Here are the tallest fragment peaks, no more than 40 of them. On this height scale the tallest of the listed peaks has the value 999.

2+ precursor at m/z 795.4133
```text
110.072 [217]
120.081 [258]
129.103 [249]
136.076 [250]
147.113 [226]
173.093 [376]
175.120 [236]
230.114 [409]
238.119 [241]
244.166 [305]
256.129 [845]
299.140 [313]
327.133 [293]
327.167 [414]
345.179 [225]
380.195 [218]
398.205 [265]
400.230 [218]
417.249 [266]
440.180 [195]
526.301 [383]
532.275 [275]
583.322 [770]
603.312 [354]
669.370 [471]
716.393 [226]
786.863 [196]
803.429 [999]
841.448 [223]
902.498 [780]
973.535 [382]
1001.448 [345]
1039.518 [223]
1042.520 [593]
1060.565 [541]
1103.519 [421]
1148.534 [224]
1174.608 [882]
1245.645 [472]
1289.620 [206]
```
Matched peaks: y(1)-H2O at 129.10; y(1) at 147.11; b(2) at 173.09; b(3)-H2O at 256.13; b(4)-H2O at 327.17; b(4) at 345.18; b(5)-H2O at 398.21; y(4) at 417.25; y(5) at 532.28; y(6) at 603.31; y(7) at 716.39; y(8) at 803.43; y(9) at 902.50; y(10) at 973.54; y(11) at 1060.57; y(12) at 1174.61; y(13) at 1245.65
Interpretation: ATTAANSAVSLADQAAK
Estimated confidence: 99%
Formula: C65H112N20O26
Bond coverage: 12 of 16
Source protein: Methyl-accepting transducer domain-containing protein (SRIMR7_40315, A0ABY3ZDN2)
Protein positions: 453-469
Protein's organism: Streptomyces rimosus

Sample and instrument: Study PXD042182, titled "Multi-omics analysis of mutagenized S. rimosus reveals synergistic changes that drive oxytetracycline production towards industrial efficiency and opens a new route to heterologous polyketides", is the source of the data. The sample material stems from Streptomyces rimosus subsp. rimosus. Conditions of this sample: material: cells. Proteins were digested with trypsin. MS instrument: Q Exactive HF. The software merged each recognised isotope cluster into one peak at charge 1.